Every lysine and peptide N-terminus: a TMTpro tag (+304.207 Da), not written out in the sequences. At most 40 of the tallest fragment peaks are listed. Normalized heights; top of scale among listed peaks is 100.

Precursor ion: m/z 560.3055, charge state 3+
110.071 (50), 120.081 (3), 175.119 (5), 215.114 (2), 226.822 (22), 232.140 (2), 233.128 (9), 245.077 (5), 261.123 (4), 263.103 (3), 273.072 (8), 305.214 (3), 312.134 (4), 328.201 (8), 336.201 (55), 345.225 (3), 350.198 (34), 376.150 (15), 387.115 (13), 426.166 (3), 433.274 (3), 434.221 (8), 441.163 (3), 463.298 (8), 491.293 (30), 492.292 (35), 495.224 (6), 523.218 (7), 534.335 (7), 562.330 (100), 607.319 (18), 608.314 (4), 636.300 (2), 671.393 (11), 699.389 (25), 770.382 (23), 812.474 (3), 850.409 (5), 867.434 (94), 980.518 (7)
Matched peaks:
y1 175.119
y2 232.140
y3 345.225
y4 492.292
y5 607.319
y6 770.382
y7 867.434
y7++ 434.221
y8 980.518
b1 491.293
b2 562.330
b3 699.389
b3++ 350.198
b4 812.474
y2-NH3 215.114
y3-NH3 328.201
y7-NH3 850.409
a1 463.298
a2 534.335
a3 671.393
internal-PY-CO 233.128
internal-PY 261.123
internal-DF 263.103
internal-PYD 376.150
internal-YDF 426.166
internal-PYDF 523.218
internal-PYDFL 636.300
imm H 110.071
imm F 120.081
tag ion 305.214
Interpretation: WAHLPYDFLGR (prob. 99%)
Elemental formula: C75[13C]7H116N18[15N]2O18
Mass error: -0.3 ppm
Matched intensity: 81%
Bond coverage: 10 of 10
Observed mass: 1677.895 Da
Peptide ends: one end was not made by the enzyme

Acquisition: The protein sample was treated with trypsin for digestion. The spectra were recorded on Orbitrap Fusion Lumos.